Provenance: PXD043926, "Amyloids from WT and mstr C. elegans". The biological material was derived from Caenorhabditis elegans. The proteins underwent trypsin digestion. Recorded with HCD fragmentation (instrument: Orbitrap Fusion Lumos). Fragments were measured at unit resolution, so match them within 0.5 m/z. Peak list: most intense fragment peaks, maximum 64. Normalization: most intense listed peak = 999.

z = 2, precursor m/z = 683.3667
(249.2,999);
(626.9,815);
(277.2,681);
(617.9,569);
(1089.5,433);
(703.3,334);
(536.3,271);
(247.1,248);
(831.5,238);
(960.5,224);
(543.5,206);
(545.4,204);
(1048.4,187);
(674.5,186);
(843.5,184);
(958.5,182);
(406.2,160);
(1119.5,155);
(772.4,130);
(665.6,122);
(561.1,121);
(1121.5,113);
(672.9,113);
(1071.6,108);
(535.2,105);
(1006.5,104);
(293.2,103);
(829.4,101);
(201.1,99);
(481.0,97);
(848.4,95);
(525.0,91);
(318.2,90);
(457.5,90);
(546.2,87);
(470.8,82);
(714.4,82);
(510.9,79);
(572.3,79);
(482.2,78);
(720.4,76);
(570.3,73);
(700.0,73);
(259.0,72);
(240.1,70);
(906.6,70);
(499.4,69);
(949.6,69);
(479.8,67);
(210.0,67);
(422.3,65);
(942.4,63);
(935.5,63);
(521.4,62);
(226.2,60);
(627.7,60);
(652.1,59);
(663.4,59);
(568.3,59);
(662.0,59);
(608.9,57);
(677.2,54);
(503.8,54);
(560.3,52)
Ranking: {"LYEEKGKTVADL": "99%"}
Mods: none
Formula: C61H100N14O21
Calculated mass: 1364.7187 Da
Precursor mass error: +0.1 ppm
Explained intensity: 66%
Bonds covered: 10 of 11
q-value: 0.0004
From protein: Mitochondrial cytochrome c oxidase subunit VIc/VIIs domain-containing protein (cox-6c, O76367)
Position in protein: 79-90
Neutral mass: 1364.719 Da
Order taken from the database: D11-L12
Fragment assignments:
247.1  y2+
318.2  y3+
703.3  y7+
831.5  y8+
960.5  y9+
481.0  y9++
1089.5  y10+
545.4  y10++
626.9  y11++
277.2  b2+
406.2  b3+
535.2  b4+
663.4  b5+
720.4  b6+
848.4  b7+
949.6  b8+
1048.4  b9+
525.0  b9++
1119.5  b10+
560.3  b10++
1071.6  y10-H2O+
536.3  y10-H2O++
259.0  b2-H2O+
249.2  a2+
617.9  b11++ or y11-H2O++
674.5  prec-H2O++